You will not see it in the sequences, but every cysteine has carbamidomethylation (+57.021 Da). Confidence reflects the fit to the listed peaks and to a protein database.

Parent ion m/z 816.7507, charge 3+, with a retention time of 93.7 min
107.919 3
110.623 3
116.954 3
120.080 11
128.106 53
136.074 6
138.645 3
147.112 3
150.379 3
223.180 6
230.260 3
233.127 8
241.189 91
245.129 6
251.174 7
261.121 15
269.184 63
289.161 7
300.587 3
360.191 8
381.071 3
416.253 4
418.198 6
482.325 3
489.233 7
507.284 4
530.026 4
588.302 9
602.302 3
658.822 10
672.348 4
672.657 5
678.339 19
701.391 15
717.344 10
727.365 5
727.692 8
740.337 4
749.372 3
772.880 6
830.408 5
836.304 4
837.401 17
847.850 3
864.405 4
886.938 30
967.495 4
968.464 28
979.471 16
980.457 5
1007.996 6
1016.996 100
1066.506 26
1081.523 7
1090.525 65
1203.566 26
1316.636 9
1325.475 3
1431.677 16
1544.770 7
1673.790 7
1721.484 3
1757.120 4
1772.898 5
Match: (ac)-LIFPYVELDLHSYDLGIENR (prob. 99%)
Monoisotopic mass: 2447.2373 Da; Error: -2.9 ppm; Order taken from the database: L1-I2, Y13-D14, G16-I17, N19-R20
Fragment annotation: 120.080 -> imm. F | 128.106 -> a1 | 136.074 -> imm. Y | 233.127 -> int(PY-CO) | 241.189 -> a2 | 251.174 -> b2-H2O | 261.121 -> int(PY) | 269.184 -> b2 | 289.161 -> y2 | 360.191 -> int(PYV) | 416.253 -> b3 | 418.198 -> y3 | 489.233 -> int(PYVE) | 588.302 -> y5 | 602.302 -> y10^2+ | 658.822 -> y11^2+ | 701.391 -> y6 | 717.344 -> int(PYVELD) | 772.880 -> y13^2+ | 837.401 -> y14^2+ | 886.938 -> y15^2+ | 968.464 -> y16^2+ | 979.471 -> y8 | 1007.996 -> y17-H2O^2+ | 1016.996 -> y17^2+ | 1066.506 -> y9 | 1081.523 -> y18-H2O^2+ | 1090.525 -> y18^2+ | 1203.566 -> y10 | 1316.636 -> y11 | 1431.677 -> y12 | 1544.770 -> y13 | 1673.790 -> y14 | 1772.898 -> y15

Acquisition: Species: Homo sapiens. Digested with trypsin. Fragmented using HCD.